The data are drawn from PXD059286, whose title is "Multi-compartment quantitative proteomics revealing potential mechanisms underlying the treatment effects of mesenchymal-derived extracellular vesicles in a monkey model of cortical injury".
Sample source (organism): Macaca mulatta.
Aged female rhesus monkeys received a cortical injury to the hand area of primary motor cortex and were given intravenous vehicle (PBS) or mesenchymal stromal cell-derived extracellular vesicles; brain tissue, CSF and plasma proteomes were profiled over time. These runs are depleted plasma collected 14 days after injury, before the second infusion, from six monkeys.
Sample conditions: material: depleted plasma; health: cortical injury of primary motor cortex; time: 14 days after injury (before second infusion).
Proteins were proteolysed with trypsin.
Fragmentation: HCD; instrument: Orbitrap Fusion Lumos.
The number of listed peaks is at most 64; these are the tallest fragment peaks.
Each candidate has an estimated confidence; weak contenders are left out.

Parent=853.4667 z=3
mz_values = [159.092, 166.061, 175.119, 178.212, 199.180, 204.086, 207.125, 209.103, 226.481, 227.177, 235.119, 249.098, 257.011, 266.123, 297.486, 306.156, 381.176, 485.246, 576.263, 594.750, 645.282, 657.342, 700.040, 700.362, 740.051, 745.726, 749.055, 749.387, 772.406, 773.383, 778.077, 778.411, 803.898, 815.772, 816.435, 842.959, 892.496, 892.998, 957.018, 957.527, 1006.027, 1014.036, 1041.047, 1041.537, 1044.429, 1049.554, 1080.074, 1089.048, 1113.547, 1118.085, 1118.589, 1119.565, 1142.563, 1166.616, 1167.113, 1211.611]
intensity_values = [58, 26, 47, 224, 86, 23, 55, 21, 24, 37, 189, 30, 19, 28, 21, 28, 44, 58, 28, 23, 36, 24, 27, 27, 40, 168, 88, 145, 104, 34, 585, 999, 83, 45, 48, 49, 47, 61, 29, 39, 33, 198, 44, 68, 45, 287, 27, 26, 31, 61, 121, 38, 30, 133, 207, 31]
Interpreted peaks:
ion	m/z
y1	175.119
y14^2	842.959
y15^2	892.496
y16^2	957.018
y17^2	1014.036
y18^2	1049.554
y19^2	1118.085
y19^3	745.726
y20^2	1166.616
y20^3	778.077
y21^3	815.772
b2	227.177
y10-NH3	1211.611
y18-NH3^2	1041.047
a2	199.180
internal PHA	306.156
y20^3 iso1	778.411
y15^2 iso1	892.998
y16^2 iso1	957.527
y19^2 iso1	1118.589
y20^2 iso1	1167.113
Proposed peptides:
  LLPHANEVSQKIGENVRELQQR (confidence 90%)
Calculated monoisotopic mass: 2557.3725 Da
Intensity explained: 64%
Observed mass: 2557.378 Da
Order taken from the database: S9-Q21